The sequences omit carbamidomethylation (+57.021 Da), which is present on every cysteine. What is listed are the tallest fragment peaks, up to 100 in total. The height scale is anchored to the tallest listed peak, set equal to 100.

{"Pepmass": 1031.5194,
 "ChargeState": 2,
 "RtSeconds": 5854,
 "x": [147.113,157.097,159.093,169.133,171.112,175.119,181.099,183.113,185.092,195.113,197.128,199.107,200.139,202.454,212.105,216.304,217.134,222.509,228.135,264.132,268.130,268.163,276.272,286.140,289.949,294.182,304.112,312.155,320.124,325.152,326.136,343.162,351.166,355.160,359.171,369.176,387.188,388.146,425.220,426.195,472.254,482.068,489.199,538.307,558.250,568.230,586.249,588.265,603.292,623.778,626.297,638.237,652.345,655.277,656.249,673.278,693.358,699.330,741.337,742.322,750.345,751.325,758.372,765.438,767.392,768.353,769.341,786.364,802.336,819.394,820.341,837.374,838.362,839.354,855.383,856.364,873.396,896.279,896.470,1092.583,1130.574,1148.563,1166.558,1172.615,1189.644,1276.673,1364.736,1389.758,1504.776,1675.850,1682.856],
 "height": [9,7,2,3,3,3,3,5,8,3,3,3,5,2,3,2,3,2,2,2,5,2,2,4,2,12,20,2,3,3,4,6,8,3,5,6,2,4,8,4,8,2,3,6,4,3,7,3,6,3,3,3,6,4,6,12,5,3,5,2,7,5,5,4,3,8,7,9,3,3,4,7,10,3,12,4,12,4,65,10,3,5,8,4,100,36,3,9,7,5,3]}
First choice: SPTTGNDLSPPVPFNLMFK [99%]
Modified residues: none | Bond coverage: 14 of 18 | Residues the ladder does not order: S1-P2, G5-N6, P11-V12, P13-F14
Ions assigned: 147.113 = y1; 157.097 = a2; 169.133 = internal-PV-CO; 171.112 = internal-PT-CO; 181.099 = internal-PT-H2O; 185.092 = b2; 195.113 = internal-PP; 197.128 = internal-PV; 199.107 = internal-PT; 200.139 = internal-NL-CO; 228.135 = internal-NL; 268.130 = b3-H2O; 286.140 = b3; 294.182 = y2; 343.162 = internal-NDL; 359.171 = internal-PFN; 369.176 = b4-H2O; 387.188 = b4; 388.146 = internal-TGND; 425.220 = y3; 426.195 = b5-H2O; 472.254 = internal-PFNL; 538.307 = y4; 558.250 = b6; 586.249 = internal-PTTGND; 603.292 = internal-PFNLM; 652.345 = y5; 655.277 = b7-H2O; 656.249 = b7-NH3; 673.278 = b7; 758.372 = a8; 768.353 = b8-H2O; 769.341 = b8-NH3; 786.364 = b8; 855.383 = b9-H2O; 856.364 = b9-NH3; 873.396 = b9; 896.470 = y7; 1092.583 = y9; 1148.563 = b12-H2O; 1166.558 = b12; 1172.615 = y10-NH3; 1189.644 = y10; 1276.673 = y11; 1389.758 = y12; 1504.776 = y13; 1675.850 = y15

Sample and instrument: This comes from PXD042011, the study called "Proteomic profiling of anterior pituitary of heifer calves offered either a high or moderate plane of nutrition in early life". Source species: Bos taurus. Sample details: material: anterior pituitary; time: 21 weeks of age. Proteolysis: trypsin. The instrument was Q Exactive HF, and the fragmentation method was HCD.